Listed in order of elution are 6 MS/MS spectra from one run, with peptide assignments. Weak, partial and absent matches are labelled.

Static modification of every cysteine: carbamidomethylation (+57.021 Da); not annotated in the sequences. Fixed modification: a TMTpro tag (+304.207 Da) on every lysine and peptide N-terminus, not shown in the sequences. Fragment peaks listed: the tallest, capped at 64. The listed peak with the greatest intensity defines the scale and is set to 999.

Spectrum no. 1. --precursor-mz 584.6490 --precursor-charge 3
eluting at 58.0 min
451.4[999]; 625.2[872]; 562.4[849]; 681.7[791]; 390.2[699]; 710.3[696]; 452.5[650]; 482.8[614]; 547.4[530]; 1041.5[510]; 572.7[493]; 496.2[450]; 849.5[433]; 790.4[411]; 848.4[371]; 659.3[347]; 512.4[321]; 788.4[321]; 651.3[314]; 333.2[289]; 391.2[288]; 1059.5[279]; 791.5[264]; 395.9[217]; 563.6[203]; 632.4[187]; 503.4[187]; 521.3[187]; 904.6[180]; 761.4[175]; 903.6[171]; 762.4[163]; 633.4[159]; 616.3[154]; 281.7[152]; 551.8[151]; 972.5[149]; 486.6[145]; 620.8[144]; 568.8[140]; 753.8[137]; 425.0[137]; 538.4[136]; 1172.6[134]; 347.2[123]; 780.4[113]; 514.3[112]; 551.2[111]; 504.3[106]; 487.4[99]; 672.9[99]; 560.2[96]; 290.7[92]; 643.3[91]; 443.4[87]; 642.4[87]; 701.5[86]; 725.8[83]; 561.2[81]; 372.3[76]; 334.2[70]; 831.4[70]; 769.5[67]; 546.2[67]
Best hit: LNSGGGLSEELGSAR picked at isotope +1 [confident, 98%]
Calculated monoisotopic mass: 1749.9182 Da
Identified fragments: 333.2 y3, 390.2 y4, 503.4 y5, 632.4 y6, 761.4 y7, 848.4 y8, 425.0 y8^2+, 538.4 y11^2+, 790.4 b6, 903.6 b7, 496.2 b8^2+, 625.2 b10^2+, 681.7 b11^2+, 710.3 b12^2+, 753.8 b13^2+, 831.4 y8-NH3, 514.3 b2-H2O, 443.4 b7-H2O^2+, 972.5 b8-H2O, 791.5 b6 iso1

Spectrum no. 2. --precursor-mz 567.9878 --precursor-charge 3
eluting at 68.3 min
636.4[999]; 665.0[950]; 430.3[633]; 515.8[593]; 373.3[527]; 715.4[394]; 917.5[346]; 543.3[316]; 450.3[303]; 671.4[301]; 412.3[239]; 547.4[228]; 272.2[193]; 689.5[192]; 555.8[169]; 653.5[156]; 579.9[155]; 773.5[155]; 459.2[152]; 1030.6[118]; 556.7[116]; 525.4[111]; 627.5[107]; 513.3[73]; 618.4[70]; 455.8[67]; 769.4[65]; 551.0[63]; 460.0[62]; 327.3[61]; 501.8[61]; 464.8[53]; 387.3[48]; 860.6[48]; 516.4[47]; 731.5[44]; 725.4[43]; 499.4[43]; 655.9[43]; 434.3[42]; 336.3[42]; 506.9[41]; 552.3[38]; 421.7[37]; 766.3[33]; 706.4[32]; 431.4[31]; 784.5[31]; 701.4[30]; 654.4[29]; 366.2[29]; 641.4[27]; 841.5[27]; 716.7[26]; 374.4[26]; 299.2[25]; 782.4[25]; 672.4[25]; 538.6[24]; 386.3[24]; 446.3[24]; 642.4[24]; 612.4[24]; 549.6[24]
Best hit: ELPESGIQLGTPR picked at isotope +1 [confident, 99%]
Calculated monoisotopic mass: 1699.9429 Da
Identified fragments: 272.2 y2, 373.3 y3, 430.3 y4, 543.3 y5, 671.4 y6, 336.3 y6^2+, 784.5 y7, 841.5 y8, 464.8 y9^2+, 434.3 b1, 547.4 b2, 773.5 b4, 860.6 b5, 917.5 b6, 459.2 b6^2+, 1030.6 b7, 515.8 b7^2+, 579.9 b8^2+, 636.4 b9^2+, 665.0 b10^2+, 715.4 b11^2+, 525.4 y5-H2O, 653.5 y6-H2O, 450.3 b6-H2O^2+, 627.5 b9-H2O^2+, 412.3 y8-H2O^2+ or y4-H2O, 374.4 y3 iso1, 431.4 y4 iso1, 672.4 y6 iso1

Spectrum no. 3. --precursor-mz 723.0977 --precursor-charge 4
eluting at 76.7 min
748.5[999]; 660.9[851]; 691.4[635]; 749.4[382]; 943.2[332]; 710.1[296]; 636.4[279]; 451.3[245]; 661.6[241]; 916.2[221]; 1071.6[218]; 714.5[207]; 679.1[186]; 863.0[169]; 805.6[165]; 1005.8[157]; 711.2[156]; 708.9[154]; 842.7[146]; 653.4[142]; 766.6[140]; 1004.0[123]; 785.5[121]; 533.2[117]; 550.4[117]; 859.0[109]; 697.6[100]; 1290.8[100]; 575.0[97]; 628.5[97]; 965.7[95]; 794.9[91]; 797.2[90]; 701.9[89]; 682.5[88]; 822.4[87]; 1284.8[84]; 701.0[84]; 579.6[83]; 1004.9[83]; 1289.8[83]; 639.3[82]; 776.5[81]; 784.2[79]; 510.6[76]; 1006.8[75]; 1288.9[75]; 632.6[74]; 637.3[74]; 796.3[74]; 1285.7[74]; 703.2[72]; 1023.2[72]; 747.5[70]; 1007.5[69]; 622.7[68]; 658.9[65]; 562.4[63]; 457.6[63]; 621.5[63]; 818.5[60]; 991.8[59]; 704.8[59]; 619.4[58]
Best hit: VGTGEPCCDW(kyn)VGDEGAGHFVK [probable, 90%]
Calculated monoisotopic mass: 2888.3719 Da
Precursor mass error: -3.5 ppm
Identified fragments: 451.3 y1, 550.4 y2, 697.6 y3, 510.6 y7^2+, 575.0 y8^2+, 632.6 y9^2+, 660.9 y10^2+, 805.6 y12^2+, 863.0 y13^2+, 943.2 y14^2+, 1023.2 y15^2+, 682.5 y15^3+, 1071.6 y16^2+, 562.4 b3, 619.4 b4, 748.5 b5, 785.5 b11^2+, 776.5 b11-H2O^2+, 749.4 b5 iso1

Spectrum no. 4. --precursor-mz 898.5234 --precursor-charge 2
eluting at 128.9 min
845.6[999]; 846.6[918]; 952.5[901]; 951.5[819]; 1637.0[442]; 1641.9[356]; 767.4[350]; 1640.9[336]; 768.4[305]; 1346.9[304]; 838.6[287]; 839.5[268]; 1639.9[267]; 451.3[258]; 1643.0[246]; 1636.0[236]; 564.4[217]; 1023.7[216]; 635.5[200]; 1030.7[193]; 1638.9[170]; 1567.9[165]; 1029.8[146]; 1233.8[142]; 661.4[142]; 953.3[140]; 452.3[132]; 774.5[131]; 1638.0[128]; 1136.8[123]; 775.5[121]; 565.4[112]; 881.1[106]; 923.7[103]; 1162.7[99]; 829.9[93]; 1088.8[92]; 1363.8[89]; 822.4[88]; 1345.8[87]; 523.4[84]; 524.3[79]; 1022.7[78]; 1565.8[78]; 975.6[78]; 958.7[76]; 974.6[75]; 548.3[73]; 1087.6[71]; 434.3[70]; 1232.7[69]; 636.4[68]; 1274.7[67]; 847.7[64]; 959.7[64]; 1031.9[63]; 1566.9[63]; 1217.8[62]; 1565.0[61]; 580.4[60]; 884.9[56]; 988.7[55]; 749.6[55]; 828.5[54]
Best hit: W(diox)EDAIPLALK [probable, 90%]
Calculated monoisotopic mass: 1795.0377 Da
Precursor mass error: -3.0 ppm
Identified fragments: 451.3 y1, 564.4 y2, 635.5 y3, 845.6 y5, 958.7 y6, 1029.8 y7, 523.4 b1, 767.4 b3, 838.6 b4, 951.5 b5, 1232.7 b8, 1345.8 b9, 434.3 y1-NH3, 828.5 y5-NH3, 636.4 y3 iso1

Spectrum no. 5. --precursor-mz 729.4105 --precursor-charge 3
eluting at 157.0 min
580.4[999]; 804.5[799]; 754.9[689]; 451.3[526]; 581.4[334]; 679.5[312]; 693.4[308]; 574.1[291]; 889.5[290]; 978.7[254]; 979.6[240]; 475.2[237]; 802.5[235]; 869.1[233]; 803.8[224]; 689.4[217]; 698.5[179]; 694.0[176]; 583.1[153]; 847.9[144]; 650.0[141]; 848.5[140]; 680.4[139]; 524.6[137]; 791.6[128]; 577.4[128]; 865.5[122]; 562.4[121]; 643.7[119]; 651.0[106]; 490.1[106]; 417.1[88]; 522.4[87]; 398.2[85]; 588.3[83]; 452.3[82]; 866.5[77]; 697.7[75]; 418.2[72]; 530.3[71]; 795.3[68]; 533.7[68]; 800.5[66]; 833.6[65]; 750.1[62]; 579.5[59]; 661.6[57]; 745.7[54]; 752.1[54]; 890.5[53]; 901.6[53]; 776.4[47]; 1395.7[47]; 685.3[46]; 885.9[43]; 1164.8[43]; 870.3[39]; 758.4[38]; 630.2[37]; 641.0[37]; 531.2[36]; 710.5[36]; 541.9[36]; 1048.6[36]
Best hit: W(diox)QTLLSVDDLVEK [probable, 85%] / none of these [unlikely, 15%]
Calculated monoisotopic mass: 2185.2127 Da
Precursor mass error: -1.4 ppm
Identified fragments: 451.3 y1, 580.4 y2, 679.5 y3, 865.5 b4, 978.7 b5, 1164.8 b7, 583.1 b7^2+, 754.9 b10^2+, 803.8 b11^2+, 562.4 y2-H2O, 889.5 y5-H2O, 848.5 b4-NH3, 1048.6 b6-NH3, 524.6 b6-H2O^2+, 574.1 b7-H2O^2+, 452.3 y1 iso1, 581.4 y2 iso1, 680.4 y3 iso1, 866.5 b4 iso1

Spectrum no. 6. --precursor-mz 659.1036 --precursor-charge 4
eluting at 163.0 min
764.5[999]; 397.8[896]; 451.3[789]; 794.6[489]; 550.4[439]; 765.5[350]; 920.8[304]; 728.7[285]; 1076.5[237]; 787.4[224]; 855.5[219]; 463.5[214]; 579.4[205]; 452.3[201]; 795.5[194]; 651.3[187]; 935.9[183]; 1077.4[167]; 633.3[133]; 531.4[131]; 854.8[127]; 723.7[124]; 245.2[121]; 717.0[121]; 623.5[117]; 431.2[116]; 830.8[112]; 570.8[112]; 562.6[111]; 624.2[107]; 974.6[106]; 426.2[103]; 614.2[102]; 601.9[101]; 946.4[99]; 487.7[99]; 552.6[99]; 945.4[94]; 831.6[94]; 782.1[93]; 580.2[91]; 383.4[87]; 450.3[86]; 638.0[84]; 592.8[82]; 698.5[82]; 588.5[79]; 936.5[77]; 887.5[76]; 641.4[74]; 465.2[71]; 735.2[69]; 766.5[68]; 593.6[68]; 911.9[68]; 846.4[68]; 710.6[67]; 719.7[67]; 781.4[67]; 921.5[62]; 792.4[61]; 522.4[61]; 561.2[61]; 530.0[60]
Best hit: CSVLPLSQN(deam)QEFMPFVK [likely, 65%] / CSVLPLSQNQ(deam)EFMPFVK [unlikely, 20%] / CSVLPLSQ(deam)NQEFMPFVK [unlikely, 15%]
Localization is not certain.
Identified fragments (best match): 451.3 y1, 550.4 y2, 794.6 y4, 397.8 y4^2+, 463.5 y5^2+, 830.8 y11^2+, 887.5 y12^2+, 935.9 y13^2+, 465.2 b1, 651.3 b3, 764.5 b4, 974.6 b6, 717.0 b10^2+, 781.4 b11^2+, 920.8 b13^2+, 633.3 b3-H2O, 623.5 a3, 452.3 y1 iso1, 765.5 b4 iso1, 795.5 y4 iso1

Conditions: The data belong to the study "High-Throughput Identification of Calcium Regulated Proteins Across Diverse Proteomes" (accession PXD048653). Sample source (organism): Homo sapiens. Experimental condition: strain: HEK293T; material: cell lysate, soluble fraction after heating; treatment: thermal gradient 42-62 °C (PISA); fraction: 2. The protease here was trypsin. The spectra come from Orbitrap Eclipse, and fragmentation was by CID. Fragment masses are of low resolution, good to about 0.5 m/z.